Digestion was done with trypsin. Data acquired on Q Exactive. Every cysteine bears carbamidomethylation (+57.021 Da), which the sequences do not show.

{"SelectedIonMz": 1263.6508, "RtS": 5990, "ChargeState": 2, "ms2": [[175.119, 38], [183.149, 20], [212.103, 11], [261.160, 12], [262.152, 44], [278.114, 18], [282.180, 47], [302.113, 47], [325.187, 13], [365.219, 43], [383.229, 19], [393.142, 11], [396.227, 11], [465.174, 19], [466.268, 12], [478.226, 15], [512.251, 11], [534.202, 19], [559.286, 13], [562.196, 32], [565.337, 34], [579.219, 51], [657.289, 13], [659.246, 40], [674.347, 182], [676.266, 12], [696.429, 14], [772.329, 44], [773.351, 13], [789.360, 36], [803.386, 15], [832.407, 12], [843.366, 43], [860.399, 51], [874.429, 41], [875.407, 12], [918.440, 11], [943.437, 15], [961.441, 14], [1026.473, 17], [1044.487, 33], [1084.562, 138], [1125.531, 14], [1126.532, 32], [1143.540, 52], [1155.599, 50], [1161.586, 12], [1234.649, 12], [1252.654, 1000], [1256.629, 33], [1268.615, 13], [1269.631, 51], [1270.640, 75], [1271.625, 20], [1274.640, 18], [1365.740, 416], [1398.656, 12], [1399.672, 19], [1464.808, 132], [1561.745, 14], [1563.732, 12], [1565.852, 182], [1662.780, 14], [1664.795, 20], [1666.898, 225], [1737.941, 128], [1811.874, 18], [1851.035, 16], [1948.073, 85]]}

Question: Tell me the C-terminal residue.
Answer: That is arginine (R).

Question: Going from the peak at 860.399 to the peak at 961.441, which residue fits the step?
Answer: The observed gap, 101.042, agrees with the residue mass of threonine (T), 101.048.

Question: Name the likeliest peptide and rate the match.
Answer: WDYNPLATTVLPAPIAEPVSESR
ID confidence: very high, 99%

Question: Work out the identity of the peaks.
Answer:
- 175.12: y1
- 212.10: NP internal
- 262.15: y2
- 278.11: YN internal
- 282.18: PLA internal
- 302.11: b2
- 325.19: NPL internal
- 383.23: PLAT internal
- 393.14: DYN internal
- 396.23: NPLA internal
- 465.17: b3
- 478.23: y4
- 559.29: y5-18
- 562.20: b4-17
- 579.22: b4
- 659.25: b5-17
- 674.35: y6
- 676.27: b5
- 772.33: b6-17
- 789.36: b6
- 803.39: y7
- 843.37: b7-17
- 860.40: b7
- 874.43: y8
- 943.44: b8-18
- 961.44: b8
- 1044.49: b9-18
- 1084.56: y10
- 1143.54: b10-18
- 1155.60: y11
- 1234.65: y12-18
- 1252.65: y12
- 1256.63: b11-18
- 1274.64: b11
- 1365.74: y13
- 1464.81: y14
- 1565.85: y15
- 1666.90: y16
- 1737.94: y17
- 1851.04: y18
- 1948.07: y19

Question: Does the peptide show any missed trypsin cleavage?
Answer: Missed sites: 0.

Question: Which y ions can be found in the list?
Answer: y1, y2, y4, y6, y7, y8, y10, y11, y12, y13, y14, y15, y16, y17, y18 and y19.

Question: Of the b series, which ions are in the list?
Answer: b2, b3, b4, b5, b6, b7, b8 and b11.

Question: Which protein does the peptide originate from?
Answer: histidine kinase (MXAN_0712, Q1DEE3), residues 1521 to 1543.